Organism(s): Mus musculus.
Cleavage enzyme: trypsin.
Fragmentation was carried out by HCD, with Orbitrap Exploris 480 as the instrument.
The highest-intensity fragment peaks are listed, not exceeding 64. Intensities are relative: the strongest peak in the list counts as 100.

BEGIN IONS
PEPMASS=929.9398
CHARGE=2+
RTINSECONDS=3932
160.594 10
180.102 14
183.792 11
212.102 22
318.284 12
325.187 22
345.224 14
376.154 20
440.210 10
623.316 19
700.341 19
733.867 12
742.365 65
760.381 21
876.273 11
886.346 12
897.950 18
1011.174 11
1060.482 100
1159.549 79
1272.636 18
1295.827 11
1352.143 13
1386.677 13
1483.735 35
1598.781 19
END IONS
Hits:
1. IM(+15.99)DPNIVGNEHYDVAR, probability 99%
Chemical formula: C79H123N23O27S
Error: -1.6 ppm
Bond coverage: 8 of 15
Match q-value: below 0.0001
Source protein: ATP synthase F(1) complex catalytic subunit beta, mitochondrial (Atp5f1b, P56480)
Location: 407-422
Residues the ladder does not order: I1-D3, G8-E10, Y12-D13, V14-R16
Fragment annotation: 212.102 is PN internal, 325.187 is PNI internal, 345.224 is y3, 376.154 is b3, 623.316 is y5, 700.341 is b6, 733.867 is y13-NH3²⁺, 742.365 is y13²⁺, 760.381 is y6, 897.950 is p-CH4SO²⁺, 1060.482 is y9, 1159.549 is y10, 1272.636 is y11, 1386.677 is y12, 1483.735 is y13